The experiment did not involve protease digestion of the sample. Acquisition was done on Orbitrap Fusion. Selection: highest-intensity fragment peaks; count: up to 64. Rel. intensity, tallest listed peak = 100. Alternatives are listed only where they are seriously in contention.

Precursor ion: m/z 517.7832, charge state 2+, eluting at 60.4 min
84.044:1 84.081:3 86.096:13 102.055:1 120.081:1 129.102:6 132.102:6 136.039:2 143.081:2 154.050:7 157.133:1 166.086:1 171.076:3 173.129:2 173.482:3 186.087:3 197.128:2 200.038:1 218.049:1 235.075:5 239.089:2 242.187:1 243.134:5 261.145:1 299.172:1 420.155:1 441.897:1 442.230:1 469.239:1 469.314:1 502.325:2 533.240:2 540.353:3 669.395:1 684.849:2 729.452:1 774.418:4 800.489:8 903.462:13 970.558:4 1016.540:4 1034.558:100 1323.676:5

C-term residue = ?
Leucine or isoleucine, written L/I.

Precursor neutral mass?
Take the m/z, subtract 1.00728, multiply what remains by 2, and you get 1033.552 Da.

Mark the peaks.
E-H2O immonium (84.044), K-NH3 immonium (84.081), L/I immonium (86.096), E immonium (102.055), y1 (132.102), b2-CH4SO (171.076), b2 (235.075), y2-H2O (243.134), y2 (261.145), int ANL (299.172), b4 (420.155), b5-CH4SO (469.239), int NLKI (469.314), y4 (502.325), b5 (533.240), y6 (729.452), b7 (774.418), y7 (800.489), b8 (903.462), prec (1034.558)

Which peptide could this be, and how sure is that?
1) SM[Oxidation]ANLKIEL, confident

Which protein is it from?
Protein WWC2 (WWC2, Q6AWC2), residues 318 to 326.

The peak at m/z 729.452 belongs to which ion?
The peak at m/z 729.452 is y6: the last 6 residues (NLKIEL), charge 1+.

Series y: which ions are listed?
y1, y2, y4, y6 and y7.